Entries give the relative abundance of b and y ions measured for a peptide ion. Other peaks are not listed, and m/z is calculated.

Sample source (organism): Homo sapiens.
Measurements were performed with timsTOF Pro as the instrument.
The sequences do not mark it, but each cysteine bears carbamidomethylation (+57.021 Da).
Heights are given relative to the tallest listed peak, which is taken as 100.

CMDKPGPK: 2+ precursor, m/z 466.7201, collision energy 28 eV
(398.240 93) (y4)
(407.105 92) (b3)
(526.335 78) (y5)
(641.362 100) (y6)
(689.275 59) (b6)
(772.402 83) (y7)

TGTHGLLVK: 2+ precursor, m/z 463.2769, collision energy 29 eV
(246.181 33) (y2)
(260.124 17) (b3)
(359.265 15) (y3)
(397.183 23) (b4)
(454.204 56) (b5)
(472.349 20) (y4)
(529.371 22) (y5)
(567.289 100) (b6)
(666.430 26) (y6)
(680.373 99) (b7)
(767.477 17) (y7)
(779.441 18) (b8)
(824.499 9) (y8)

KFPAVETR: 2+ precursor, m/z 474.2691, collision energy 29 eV
(276.167 14) (y2)
(405.209 15) (y3)
(504.278 21) (y4)
(575.315 8) (y5)
(672.367 86) (y6)
(672.372 100) (b6)
(819.436 19) (y7)

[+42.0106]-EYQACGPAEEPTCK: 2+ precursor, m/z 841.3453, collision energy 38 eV
(307.143 86) (y2)
(335.124 85) (b2)
(463.182 100) (b3)
(505.244 72) (y4)
(534.219 53) (b4)
(634.286 89) (y5)
(694.250 67) (b5)
(751.272 55) (b6)
(763.329 87) (y6)
(834.366 50) (y7)
(919.361 19) (b8)
(931.419 39) (y8)
(988.440 39) (y9)
(1048.404 63) (b9)
(1148.471 60) (y10)
(1219.508 59) (y11)

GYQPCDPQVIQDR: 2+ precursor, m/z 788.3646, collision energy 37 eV
(349.151 44) (b3)
(418.204 100) (y3)
(531.289 63) (y4)
(630.357 61) (y5)
(855.468 40) (y7)
(946.372 49) (b8)
(970.495 59) (y8)
(1045.441 54) (b9)
(1227.579 39) (y10)

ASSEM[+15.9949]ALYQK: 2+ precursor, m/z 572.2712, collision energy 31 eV
(438.235 91) (y3)
(551.319 67) (y4)
(622.356 100) (y5)
(769.391 31) (y6)
(898.434 53) (y7)
(985.466 61) (y8)

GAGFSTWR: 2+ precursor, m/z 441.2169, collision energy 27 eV
(361.198 77) (y2)
(462.246 50) (y3)
(549.278 56) (y4)
(696.346 63) (y5)
(753.368 100) (y6)
(824.405 99) (y7)